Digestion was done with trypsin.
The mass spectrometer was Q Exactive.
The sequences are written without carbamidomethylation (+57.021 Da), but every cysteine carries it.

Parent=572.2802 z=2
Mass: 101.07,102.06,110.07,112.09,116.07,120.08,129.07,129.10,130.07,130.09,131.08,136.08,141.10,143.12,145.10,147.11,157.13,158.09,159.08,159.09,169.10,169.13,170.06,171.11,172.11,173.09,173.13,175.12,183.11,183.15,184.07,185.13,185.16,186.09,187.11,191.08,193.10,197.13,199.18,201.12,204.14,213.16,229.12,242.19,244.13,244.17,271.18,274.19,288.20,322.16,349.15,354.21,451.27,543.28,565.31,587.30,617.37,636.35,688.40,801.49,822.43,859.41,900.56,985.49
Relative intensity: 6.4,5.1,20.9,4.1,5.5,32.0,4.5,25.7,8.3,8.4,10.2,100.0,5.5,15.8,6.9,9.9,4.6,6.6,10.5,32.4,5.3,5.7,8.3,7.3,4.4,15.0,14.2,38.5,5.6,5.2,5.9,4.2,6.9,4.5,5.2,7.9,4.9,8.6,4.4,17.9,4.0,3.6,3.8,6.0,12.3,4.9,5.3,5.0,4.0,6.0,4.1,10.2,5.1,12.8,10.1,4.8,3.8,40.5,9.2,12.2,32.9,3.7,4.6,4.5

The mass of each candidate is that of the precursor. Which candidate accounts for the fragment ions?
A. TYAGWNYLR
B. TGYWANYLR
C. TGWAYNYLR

B: TGYWANYLR.

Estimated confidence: very high, 99%
Peaks accounted for:
m/z 112.09: R-NH3 immonium
m/z 131.08: a(2)
m/z 136.08: Y immonium
m/z 158.09: y(1)-NH3
m/z 159.08: b(2)
m/z 159.09: W immonium
m/z 175.12: y(1)
m/z 186.09: int AN
m/z 271.18: y(2)-NH3
m/z 288.20: y(2)
m/z 349.15: int ANY
m/z 451.27: y(3)
m/z 565.31: y(4)
m/z 636.35: y(5)
m/z 822.43: y(6)
m/z 985.49: y(7)